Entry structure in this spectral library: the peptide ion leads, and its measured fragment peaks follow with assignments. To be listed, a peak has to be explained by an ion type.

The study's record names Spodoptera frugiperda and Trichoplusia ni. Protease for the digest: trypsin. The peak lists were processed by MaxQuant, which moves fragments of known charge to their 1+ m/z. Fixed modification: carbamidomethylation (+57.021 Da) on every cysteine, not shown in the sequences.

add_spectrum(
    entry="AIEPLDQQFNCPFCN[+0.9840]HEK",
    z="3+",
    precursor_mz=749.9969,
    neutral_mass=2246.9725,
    masses=np.array([110.07, 120.08, 129.10, 133.04, 147.11, 157.13, 185.13, 258.14, 314.17, 326.17, 372.15, 413.21, 454.23, 510.23, 528.24, 582.29, 688.27, 835.35, 914.38, 932.39, 1092.42, 1353.54]),
    heights=np.array([15, 22, 7, 9, 7, 100, 47, 6, 7, 14, 5, 25, 9, 7, 12, 8, 11, 8, 12, 36, 7, 7]),
    label=["imm(H)", "imm(F)", "y_1-H2O", "imm(C(cam))", "y_1", "a_2", "b_2", "y_2-H2O", "b_3", "internal-PLD", "internal-DQQ", "y_3", "internal-PLDQ", "y_4-H2O", "y_4", "internal-PLDQQ", "y_5", "y_6", "y_7-H2O", "y_7", "y_8", "y_10"]
)
Posterior probability: 99%